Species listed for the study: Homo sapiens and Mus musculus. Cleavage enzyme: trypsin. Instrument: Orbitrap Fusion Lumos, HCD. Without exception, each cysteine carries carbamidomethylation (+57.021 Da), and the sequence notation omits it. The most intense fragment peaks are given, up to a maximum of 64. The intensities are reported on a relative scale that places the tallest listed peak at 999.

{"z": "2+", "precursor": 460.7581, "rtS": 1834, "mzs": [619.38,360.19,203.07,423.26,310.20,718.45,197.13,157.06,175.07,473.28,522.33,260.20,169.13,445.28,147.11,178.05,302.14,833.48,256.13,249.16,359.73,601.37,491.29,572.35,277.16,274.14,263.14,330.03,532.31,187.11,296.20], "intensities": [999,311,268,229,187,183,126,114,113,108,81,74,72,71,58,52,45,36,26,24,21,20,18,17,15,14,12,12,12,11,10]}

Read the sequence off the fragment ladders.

With a charge of 2+, the precursor at m/z 460.7581 amounts to 919.502 Da as a neutral molecule.

y-ion ladder, read starting at the C-terminus, from H2O plus a proton (19.018):
y1 147.11: +128.09 = K
y2 260.20: +113.09 = L/I
y3 423.26: +163.06 = Y
y4 522.33: +99.07 = V
y5 619.38: +97.05 = P
y6 718.45: +99.07 = V
y7 833.48: +115.03 = D
Subtract the last y ion from the whole peptide (MH+): 87.03 = S

Reading from the N-terminal end, the b series starts at a proton (1.007):
b2 203.07: +202.06 = a gap (could be A + M, or D + S, in either order)
b3 302.14: +99.07 = V

The sequence assigned to this spectrum is SDVPVYLK, and its computed mass is 919.501 Da. Note that the steps do not separate L from I.

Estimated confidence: 0.99
Annotated peaks: {"147.11": "y1", "260.20": "y2", "423.26": "y3", "522.33": "y4", "619.38": "y5", "310.20": "y5^2+", "718.45": "y6", "359.73": "y6^2+", "833.48": "y7", "203.07": "b2", "302.14": "b3", "175.07": "a2", "274.14": "a3", "169.13": "int VP-28", "197.13": "int VP", "249.16": "int YL-28", "263.14": "int VY", "277.16": "int YL", "296.20": "int VPV", "360.19": "int PVY", "473.28": "int PVYL"}